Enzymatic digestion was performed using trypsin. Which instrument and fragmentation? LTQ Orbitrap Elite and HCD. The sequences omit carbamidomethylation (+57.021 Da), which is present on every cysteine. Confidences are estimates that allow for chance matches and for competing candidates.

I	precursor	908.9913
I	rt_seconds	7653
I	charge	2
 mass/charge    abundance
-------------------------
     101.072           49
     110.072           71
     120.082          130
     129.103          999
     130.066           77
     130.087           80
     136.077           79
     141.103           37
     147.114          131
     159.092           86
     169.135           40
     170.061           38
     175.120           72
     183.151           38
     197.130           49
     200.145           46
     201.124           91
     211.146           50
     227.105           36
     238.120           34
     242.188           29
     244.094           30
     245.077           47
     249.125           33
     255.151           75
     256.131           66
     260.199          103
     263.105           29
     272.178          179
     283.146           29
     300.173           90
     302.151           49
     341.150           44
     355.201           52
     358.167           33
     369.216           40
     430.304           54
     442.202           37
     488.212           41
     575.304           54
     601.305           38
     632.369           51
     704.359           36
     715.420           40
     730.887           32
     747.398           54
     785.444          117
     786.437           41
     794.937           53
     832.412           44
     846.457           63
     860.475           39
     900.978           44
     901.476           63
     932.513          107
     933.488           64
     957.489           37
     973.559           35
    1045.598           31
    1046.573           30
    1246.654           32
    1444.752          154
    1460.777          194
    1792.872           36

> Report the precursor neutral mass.
1815.968 Da; that is (m/z − 1.00728) times 2.

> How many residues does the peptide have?
Peptide length = 16 residues.

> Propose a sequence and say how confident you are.
- DLKPENFLIDSDGILK (high)

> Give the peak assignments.
120.082: imm. F, 129.103: y1-H2O, 130.087: y1-NH3, 147.114: y1, 201.124: a2, 242.188: y2-H2O, 260.199: y2, 341.150: int(PEN), 355.201: int(KPE), 430.304: y4, 601.305: int(PENFL), 632.369: y6, 730.887: y13 2+, 747.398: y7, 786.437: y14-NH3 2+, 794.937: y14 2+, 860.475: y8, 973.559: y9, 1460.777: y13